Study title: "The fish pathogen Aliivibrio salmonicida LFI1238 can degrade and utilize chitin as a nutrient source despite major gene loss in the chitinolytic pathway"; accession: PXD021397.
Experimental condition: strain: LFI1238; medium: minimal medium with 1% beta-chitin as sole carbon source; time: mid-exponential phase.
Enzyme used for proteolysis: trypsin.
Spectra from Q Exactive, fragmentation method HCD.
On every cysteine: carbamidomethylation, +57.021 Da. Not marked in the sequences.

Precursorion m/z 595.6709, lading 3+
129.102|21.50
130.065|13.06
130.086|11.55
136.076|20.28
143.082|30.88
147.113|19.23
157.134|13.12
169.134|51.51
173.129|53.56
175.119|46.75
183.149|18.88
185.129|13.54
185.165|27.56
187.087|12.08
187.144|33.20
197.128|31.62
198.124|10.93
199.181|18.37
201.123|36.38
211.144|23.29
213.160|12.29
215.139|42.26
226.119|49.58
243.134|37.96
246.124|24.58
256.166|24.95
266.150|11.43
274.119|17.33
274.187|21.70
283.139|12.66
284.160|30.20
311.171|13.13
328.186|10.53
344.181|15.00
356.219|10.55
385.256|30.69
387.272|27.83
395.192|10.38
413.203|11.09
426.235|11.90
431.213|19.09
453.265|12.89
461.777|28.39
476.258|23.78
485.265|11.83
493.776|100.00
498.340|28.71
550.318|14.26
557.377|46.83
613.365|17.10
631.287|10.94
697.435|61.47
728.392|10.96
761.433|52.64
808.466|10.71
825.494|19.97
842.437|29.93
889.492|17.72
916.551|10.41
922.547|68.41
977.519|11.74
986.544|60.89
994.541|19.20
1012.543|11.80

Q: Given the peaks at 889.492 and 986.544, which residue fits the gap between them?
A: Taking the difference yields 97.052, in agreement with proline (P), residue mass 97.053.

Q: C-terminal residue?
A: Arginine, i.e. R.

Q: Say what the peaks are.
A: 143.082 b2 | 175.119 y1 | 256.166 b3 | 274.187 y2 | 283.139 PQG internal | 344.181 TLE internal | 356.219 LEL internal | 387.272 y3 | 426.235 b5-H2O | 431.213 STLE internal | 461.777 y9-CH4SO²⁺ | 485.265 y9-NH3²⁺ | 493.776 y9²⁺ | 550.318 y10²⁺ | 557.377 y5 | 697.435 y7-CH4SO | 761.433 y7 | 825.494 y8-CH4SO | 889.492 y8 | 922.547 y9-CH4SO | 986.544 y9

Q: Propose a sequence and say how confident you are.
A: AALSTLELPQGM(ox)GLIVR (0.99)

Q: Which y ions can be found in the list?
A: y1, y2, y3, y5, y7, y8, y9 and y10.